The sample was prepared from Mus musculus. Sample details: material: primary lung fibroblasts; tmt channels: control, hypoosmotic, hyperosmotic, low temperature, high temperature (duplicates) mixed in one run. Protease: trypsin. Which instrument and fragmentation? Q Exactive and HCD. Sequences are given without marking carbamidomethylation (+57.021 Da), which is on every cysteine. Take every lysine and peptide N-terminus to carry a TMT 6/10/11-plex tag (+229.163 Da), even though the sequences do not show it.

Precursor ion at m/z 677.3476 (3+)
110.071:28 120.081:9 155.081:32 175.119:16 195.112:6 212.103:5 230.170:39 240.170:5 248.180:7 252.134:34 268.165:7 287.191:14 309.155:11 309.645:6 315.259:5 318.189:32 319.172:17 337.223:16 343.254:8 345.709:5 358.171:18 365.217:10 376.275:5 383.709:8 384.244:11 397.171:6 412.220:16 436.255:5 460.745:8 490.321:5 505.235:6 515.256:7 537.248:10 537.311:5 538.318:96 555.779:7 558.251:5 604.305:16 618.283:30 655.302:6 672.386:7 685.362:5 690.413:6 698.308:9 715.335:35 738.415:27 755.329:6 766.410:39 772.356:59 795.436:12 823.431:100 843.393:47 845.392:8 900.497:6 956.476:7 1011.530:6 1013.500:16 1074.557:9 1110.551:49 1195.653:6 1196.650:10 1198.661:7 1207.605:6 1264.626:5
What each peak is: y1 175.12, y3 319.17, y5 505.24, y6 618.28, y6++ 309.65, y7 715.34, y7++ 358.17, y8 772.36, y9 843.39, y10 956.48, y11 1013.50, y12 1110.55, y12++ 555.78, y13 1207.61, y13++ 604.31, y14 1264.63, b1 287.19, b2 384.24, b4 538.32, b6 766.41, b7 823.43, b10 1074.56, y7-NH3 698.31, y8-NH3 755.33, a6 738.42, a7 795.44, int. PG 155.08, int. PP 195.11, int. PPG 252.13, int. PGL 268.17, int. GPPG 309.16, int. PPGL 365.22, int. PP[+15.9949]GE 397.17, int. PPGLA 436.26, int. PPGPMG 537.25, cleaved tag 230.17
Plausible peptides:
- GPPGPMGPPGLAGPP[+15.9949]GESGR [90%]
Molecular formula: C85[13C]4H141N24[15N]O27S | Theoretical neutral mass: 2029.0254 Da | Mass error: -2.2 ppm | Backbone bonds with an ion: 15 of 19 | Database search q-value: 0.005 | Taxon: Mus musculus | Stretches of unproven order: P3-G4, P5-M6, G16-E17, S18-G19